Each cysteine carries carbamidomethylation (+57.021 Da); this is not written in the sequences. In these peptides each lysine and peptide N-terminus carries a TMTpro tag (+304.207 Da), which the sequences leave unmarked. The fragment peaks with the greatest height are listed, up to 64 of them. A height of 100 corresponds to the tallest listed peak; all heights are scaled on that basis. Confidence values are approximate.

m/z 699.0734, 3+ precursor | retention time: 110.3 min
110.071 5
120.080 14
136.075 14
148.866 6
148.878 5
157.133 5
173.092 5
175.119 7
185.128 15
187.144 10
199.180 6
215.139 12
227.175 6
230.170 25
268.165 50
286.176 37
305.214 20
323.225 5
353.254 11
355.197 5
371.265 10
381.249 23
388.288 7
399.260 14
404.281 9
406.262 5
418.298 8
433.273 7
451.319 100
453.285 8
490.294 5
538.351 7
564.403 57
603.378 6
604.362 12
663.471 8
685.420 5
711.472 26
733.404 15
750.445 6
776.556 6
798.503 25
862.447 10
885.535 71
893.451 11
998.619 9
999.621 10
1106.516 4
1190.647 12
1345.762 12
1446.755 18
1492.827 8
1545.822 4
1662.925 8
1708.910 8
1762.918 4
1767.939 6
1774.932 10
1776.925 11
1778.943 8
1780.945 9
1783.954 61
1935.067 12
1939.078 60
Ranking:
* QGIFPVSYVEVVK with a sodium ion in place of a proton (+21.982 Da) (unlocalised) | fairly confident
Source protein: Sorbin and SH3 domain-containing protein 2 (Sorbs2, Q3UTJ2) | Observed mass: 2094.198 Da
Identified fragments: y(1) = 451.319, y(9) = 1345.762, y(10) = 1492.827, y(12) = 1662.925, b(1) = 433.273, b(2) = 490.294, b(3) = 603.378, b(4) = 750.445, b(10) = 1446.755, b(11) = 1545.822, imm. F = 120.080, imm. Y = 136.075, cleaved tag = 305.214

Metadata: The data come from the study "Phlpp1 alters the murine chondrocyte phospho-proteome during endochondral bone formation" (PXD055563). The origin of the sample is Mus musculus. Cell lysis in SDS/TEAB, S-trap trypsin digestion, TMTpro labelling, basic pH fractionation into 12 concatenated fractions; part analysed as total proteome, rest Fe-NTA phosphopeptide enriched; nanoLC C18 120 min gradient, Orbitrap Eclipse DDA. Experimental condition: material: chondrocytes; extract: total protein (unenriched); fraction: 04. Protease: trypsin.